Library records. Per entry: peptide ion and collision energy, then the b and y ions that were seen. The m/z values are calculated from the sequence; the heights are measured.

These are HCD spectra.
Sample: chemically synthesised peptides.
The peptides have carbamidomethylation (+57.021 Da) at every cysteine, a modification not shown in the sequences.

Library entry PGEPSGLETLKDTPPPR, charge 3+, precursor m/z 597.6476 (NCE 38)
155.081 [100] b2
175.119 [16] y1
233.642 [6] y4^2
272.172 [11] y2
284.124 [65] b3
369.224 [24] y3
381.177 [2] b4
405.727 [7] y7^2
466.277 [83] y4
512.793 [4] y9^2
525.230 [8] b6
567.325 [72] y5
577.314 [5] y10^2
612.809 [3] b12^2
633.856 [3] y11^2
638.314 [12] b7
662.367 [11] y12^2
682.352 [57] y6
705.883 [18] y13^2
754.409 [54] y14^2
767.357 [7] b8
810.447 [48] y7
847.441 [6] y16^2
868.405 [5] b9
923.531 [19] y8
1024.579 [22] y9
1153.621 [20] y10
1323.727 [5] y12
1410.759 [5] y13

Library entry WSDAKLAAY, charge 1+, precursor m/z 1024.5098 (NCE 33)
253.118 [8] y2
274.119 [12] b2
389.146 [100] b3
460.183 [64] b4
565.334 [11] y5
588.278 [27] b5
701.362 [57] b6
772.399 [32] b7
843.436 [15] b8

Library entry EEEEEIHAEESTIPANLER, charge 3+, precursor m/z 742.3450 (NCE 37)
175.119 [14] y1
259.092 [12] b2
350.193 [10] y6^2
388.135 [5] b3
417.246 [3] y3
531.289 [9] y4
602.326 [16] y5
646.220 [2] b5
699.378 [100] y6
812.462 [5] y7
896.363 [4] b7
913.510 [3] y8
967.400 [6] b8
1000.542 [4] y9
1096.443 [4] b9
1129.585 [3] y10
1225.485 [1] b10
1258.627 [2] y11
1329.664 [5] y12

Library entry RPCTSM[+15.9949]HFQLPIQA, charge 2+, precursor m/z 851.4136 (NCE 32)
218.114 [27] y2
331.198 [6] y3
428.250 [36] y4
443.687 [20] b7^2
517.221 [30] b8^2
541.334 [7] y5
581.250 [100] b9^2
637.792 [38] b10^2
686.318 [6] b11^2
742.860 [6] b12^2
749.307 [6] b6
886.366 [15] b7
1033.434 [9] b8
1161.493 [9] b9
1274.577 [34] b10